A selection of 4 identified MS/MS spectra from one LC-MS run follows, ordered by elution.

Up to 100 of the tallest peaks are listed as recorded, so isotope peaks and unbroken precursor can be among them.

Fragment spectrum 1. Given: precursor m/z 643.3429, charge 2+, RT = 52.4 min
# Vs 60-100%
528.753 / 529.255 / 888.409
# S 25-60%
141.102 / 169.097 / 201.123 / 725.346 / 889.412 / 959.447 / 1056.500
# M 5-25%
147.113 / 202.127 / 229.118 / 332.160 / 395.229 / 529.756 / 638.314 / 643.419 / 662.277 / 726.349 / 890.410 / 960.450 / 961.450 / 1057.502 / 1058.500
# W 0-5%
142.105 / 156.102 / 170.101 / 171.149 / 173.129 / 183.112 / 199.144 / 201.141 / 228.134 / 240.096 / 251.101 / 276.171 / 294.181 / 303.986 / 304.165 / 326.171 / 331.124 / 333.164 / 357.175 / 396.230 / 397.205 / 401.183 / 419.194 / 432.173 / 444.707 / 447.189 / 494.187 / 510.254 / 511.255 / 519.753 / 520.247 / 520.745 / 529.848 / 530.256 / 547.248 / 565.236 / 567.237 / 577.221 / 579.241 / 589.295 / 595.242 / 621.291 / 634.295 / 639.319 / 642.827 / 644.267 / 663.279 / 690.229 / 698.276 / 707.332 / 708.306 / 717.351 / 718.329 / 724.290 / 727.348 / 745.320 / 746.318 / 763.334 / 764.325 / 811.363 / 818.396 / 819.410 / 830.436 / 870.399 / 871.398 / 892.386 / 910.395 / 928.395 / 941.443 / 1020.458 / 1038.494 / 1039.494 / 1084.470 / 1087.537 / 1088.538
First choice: VVEQLQDLEGR
Conf.: 85%
Not ruled out: VVPC[Carbamidomethyl]LVAPM[Oxidation]AGR 5%
Fragment annotation (best match):
171.149 → a2
199.144 → b2
589.295 → y5
717.351 → y6
830.436 → y7
1087.537 → y9
1088.538 → y9 iso1
Probable co-eluting peptide: DIPAYSQDTFK/2 at m/z 642.81, with y1 147.113, b2 229.118, y2 294.181, b3 326.171, y3 395.229, b4 397.205, y4 510.254, y5 638.314, y6 725.346, y7 888.409, y8 959.447, y9 1056.500

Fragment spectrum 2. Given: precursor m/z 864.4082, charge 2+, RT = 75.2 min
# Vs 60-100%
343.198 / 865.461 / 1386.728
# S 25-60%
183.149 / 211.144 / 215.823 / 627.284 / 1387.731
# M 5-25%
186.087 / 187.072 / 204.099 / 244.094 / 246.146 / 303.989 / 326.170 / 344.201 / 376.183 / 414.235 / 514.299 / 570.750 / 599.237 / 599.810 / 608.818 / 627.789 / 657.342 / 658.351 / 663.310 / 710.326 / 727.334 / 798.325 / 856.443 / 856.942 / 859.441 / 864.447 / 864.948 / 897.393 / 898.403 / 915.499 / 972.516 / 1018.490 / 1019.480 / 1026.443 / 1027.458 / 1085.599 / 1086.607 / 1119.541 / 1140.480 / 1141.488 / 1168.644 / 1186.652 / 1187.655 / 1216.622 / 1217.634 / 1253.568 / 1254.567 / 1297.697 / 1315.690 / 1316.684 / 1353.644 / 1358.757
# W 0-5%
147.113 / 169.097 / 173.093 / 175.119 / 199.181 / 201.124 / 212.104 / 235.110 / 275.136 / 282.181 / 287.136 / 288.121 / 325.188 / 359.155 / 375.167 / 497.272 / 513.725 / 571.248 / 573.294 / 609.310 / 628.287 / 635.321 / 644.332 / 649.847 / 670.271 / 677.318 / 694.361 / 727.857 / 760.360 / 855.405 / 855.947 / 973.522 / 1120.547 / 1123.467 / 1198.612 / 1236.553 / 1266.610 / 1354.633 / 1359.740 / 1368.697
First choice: NPYSFTPMLEEGTGGK
Conf.: 90%
Not ruled out: n/a
Fragment annotation:
147.113 → y1
212.104 → b2
375.167 → b3
677.318 → y7
710.326 → b6
855.405 → precursor-H2O++
1018.490 → y10
1119.541 → y11
1120.547 → y11 iso1
1266.610 → y12
1353.644 → y13

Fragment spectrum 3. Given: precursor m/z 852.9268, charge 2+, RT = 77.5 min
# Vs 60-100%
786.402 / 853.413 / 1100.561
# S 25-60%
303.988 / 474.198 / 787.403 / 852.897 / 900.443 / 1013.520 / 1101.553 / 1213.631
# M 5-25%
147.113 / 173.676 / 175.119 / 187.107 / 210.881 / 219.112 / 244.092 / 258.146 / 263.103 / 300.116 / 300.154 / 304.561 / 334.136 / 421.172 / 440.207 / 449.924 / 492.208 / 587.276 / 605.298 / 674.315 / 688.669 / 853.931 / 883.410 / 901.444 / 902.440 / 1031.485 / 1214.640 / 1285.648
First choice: GTFDAISLNPDNAIEK
Conf.: 90%
Not ruled out: n/a
Fragment annotation:
147.113 → y1
258.146 → y2-H2O
263.103 → int. FD
300.154 → int. DAI
421.172 → b4
474.198 → b5-H2O
492.208 → b5
587.276 → b6-H2O
605.298 → b6
674.315 → b7-H2O
786.402 → y7
787.403 → y7 iso1
883.410 → y8-NH3
900.443 → y8
901.444 → y8 iso1
902.440 → y8 iso2
1013.520 → y9
1100.561 → y10
1213.631 → y11
1214.640 → y11 iso1

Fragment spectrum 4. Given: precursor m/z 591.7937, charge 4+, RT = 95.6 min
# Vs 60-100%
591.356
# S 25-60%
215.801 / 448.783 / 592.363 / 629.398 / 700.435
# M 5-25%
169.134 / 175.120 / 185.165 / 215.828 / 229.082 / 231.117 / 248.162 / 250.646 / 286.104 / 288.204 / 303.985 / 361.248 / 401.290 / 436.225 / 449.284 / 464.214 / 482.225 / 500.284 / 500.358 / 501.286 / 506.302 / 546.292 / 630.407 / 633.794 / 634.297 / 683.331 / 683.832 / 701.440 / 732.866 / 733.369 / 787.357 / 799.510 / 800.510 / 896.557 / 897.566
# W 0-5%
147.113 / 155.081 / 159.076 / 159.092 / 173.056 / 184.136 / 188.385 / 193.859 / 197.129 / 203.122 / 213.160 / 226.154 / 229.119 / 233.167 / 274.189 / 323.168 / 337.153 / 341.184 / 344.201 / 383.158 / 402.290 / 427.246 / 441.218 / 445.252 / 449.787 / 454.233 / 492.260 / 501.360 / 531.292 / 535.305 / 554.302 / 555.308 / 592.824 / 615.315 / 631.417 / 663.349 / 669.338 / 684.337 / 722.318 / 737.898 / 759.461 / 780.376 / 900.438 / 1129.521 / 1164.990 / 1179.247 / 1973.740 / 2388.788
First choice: HQDFFGLFHHVVLGDDPEVR
Conf.: 90%
Not ruled out: n/a
Fragment annotation:
175.120 → y1
250.646 → y4++
274.189 → y2
500.284 → y4
501.286 → y4 iso1
615.315 → y5
633.794 → b10++
634.297 → b10++ iso1
683.331 → b11++
683.832 → b11++ iso1
684.337 → b11++ iso2
732.866 → b12++
733.369 → b12++ iso1
787.357 → y7
900.438 → y8
1129.521 → b9

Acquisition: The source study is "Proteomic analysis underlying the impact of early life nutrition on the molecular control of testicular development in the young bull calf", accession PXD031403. Sample from Bos taurus. Holstein bull calves were fed a high or moderate plane of nutrition for the first 12 weeks of life. Testes parenchyma proteomes were compared to see how early life nutrition affects testicular development. The sample: material: testes parenchyma. Digest: trypsin. The peptide ions were fragmented by HCD; the mass spectrometer was Q Exactive.